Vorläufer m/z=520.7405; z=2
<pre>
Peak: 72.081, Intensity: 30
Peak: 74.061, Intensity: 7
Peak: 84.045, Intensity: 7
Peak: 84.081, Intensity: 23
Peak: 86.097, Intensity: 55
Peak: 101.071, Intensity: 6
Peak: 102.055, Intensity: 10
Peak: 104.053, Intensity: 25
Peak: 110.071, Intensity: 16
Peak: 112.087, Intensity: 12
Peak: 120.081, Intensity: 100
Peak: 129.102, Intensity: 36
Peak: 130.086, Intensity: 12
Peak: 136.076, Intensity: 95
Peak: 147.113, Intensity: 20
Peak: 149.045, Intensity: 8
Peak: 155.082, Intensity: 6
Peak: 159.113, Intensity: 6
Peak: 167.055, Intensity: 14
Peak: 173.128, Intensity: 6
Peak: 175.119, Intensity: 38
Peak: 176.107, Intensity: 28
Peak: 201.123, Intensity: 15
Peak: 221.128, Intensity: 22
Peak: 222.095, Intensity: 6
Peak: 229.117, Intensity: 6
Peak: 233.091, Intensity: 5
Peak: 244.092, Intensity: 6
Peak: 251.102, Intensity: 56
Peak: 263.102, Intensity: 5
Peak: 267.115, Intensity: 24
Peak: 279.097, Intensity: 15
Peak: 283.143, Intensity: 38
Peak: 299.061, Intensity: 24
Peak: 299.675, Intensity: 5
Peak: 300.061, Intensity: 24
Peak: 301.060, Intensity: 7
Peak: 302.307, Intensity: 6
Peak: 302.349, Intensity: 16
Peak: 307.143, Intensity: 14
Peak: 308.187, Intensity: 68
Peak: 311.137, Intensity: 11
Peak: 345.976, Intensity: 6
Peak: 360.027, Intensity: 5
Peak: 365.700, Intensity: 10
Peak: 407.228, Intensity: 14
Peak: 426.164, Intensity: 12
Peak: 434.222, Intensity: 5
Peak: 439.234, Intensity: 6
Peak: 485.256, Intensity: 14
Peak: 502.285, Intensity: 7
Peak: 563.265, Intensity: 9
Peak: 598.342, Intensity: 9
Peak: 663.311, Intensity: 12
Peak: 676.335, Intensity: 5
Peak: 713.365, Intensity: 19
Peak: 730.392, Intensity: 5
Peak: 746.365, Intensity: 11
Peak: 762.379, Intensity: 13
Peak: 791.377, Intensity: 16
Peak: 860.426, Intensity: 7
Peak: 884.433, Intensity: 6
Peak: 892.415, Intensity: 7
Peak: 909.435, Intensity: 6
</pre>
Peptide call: DYVENIC[Carbamidomethyl]K
Assignment confidence: very high, 98%
Runners-up: n/a
Modified residues: carbamidomethylation on C7
Molecular formula: C44H69N11O16S
Theoretical neutral mass: 1039.4644 Da
Error: +1.9 ppm
Matched intensity: 35%
Bonds covered: 4 of 7
Observed mass: 1039.466 Da
Identified fragments:
72.081 immonium V
84.045 immonium E-H2O
84.081 immonium K-NH3
86.097 immonium L/I
102.055 immonium E
129.102 y1-H2O
130.086 y1-NH3
136.076 immonium Y
147.113 y1
251.102 a2
279.097 b2
307.143 y2
663.311 y5
762.379 y6

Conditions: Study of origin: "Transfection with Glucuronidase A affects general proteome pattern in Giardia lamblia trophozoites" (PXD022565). The sample was obtained from Giardia duodenalis assemblage B. The sample: strain: WBC6; material: trophozoites; genotype: wild type (untransfected); medium: modified TYI-S-33. Cleavage enzyme: trypsin. The mass spectrometer used was Q Exactive HF, with HCD as the fragmentation method.